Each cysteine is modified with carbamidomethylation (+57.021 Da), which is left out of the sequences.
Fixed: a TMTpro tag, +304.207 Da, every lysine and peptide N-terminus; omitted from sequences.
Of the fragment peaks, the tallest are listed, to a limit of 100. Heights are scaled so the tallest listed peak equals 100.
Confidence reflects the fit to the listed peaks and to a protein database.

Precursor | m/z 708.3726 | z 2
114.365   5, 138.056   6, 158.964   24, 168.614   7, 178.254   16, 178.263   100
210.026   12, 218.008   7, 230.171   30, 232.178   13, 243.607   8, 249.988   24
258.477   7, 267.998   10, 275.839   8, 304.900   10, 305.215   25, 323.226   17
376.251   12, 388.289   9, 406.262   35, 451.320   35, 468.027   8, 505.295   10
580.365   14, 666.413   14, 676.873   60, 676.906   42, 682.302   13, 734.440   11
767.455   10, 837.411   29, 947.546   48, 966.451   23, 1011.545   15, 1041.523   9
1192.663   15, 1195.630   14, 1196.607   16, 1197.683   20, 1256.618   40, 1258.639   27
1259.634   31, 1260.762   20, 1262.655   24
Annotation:
- y1, 451.320
- intact tag, 305.215
- y2, 580.365
- b3, 682.302
- y4, 734.440
Possible peptides:
* M(ox)DDGPEK [high, 90%]
Chemical formula: C47[13C]14H100N10[15N]4O21S
Error: +3.3 ppm
Matched intensity: 11%
Bonds covered: 3 of 6
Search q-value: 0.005
Source protein: Oxysterol-binding protein-related protein 2 (Osbpl2, Q8BX94)

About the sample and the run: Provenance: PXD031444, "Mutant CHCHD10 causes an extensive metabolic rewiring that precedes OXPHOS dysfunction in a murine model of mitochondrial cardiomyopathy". This one is from Mus musculus. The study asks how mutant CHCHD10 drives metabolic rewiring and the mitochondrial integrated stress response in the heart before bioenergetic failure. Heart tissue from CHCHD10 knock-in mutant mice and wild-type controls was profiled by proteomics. Sample conditions: material: heart. enzyme=trypsin. The instrument was Orbitrap Fusion Lumos, and the fragmentation method was HCD.